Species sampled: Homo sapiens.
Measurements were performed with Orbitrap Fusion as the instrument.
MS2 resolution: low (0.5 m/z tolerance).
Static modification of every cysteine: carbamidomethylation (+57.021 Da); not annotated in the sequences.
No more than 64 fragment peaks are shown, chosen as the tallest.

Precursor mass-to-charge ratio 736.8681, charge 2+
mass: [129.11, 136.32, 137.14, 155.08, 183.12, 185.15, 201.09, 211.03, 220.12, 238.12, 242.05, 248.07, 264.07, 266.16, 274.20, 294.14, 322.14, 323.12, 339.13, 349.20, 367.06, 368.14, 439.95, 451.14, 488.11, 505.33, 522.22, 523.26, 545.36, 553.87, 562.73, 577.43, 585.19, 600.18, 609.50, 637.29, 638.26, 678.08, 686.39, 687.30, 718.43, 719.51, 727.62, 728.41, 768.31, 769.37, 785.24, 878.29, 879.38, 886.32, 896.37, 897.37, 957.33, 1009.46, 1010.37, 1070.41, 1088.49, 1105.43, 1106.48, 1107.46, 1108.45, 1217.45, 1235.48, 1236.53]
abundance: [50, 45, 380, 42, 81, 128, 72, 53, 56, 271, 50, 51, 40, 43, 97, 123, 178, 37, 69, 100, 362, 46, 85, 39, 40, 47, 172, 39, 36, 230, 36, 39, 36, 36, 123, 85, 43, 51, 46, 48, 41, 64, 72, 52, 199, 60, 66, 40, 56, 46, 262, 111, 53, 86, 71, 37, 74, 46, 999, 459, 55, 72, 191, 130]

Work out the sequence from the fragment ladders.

The precursor sits at m/z 736.8681 with charge 2+, so the neutral mass is 1471.722 Da.

The y series is read from the C-terminus and starts from water plus a proton (19.018):
y 185.15: +166.13 = a stretch that the mass alone does not identify
y 322.14: +136.99 = H
y 451.14: +129.00 = E
y 522.22: +71.08 = A
y 637.29: +115.07 = D
y 768.31: +131.02 = M
y 896.37: +128.06 = K/Q
y 1009.46: +113.09 = L/I
y 1106.48: +97.02 = P
y 1235.48: +129.00 = E
Step from the final y ion to the whole peptide (MH+): 237.25 = a stretch that the mass alone does not identify

From a start of one proton (1.007), the b ions read from the N-terminal end:
b 238.12: +237.11 = a stretch that the mass alone does not identify
b 367.06: +128.94 = E
b 577.43: +210.37 = maybe L/I + P; order not shown

Result: <237.11>EPL(K/Q)MDAEH<166.13>, incomplete where a mass is shown. Read L as L or I.

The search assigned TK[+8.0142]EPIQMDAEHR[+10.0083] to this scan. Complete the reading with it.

TK[+8.0142] accounts for the 237.11 gap (calc. 237.157).
R[+10.0083] accounts for the 166.13 gap (calc. 166.109).
Calculated mass 1471.721 Da; observed 1471.722 Da.

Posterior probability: 99%
Ions assigned:
y1 185.15
b2-18 220.12
b2 238.12
y2 322.14
a3 339.13
b3-18 349.20
b3 367.06
b3+i 368.14
y3 451.14
y4 522.22
y4+i 523.26
y9^2 553.87
b5 577.43
y10-18^2 609.50
y5 637.29
y5+i 638.26
y11^2 686.39
b6-18 687.30
y6 768.31
y6+i 769.37
y7-18 878.29
y7-17 879.38
y7 896.37
y7+i 897.37
y8 1009.46
y9-18 1088.49
y9 1106.48
y9+i 1107.46
y10-18 1217.45
y10 1235.48
y10+i 1236.53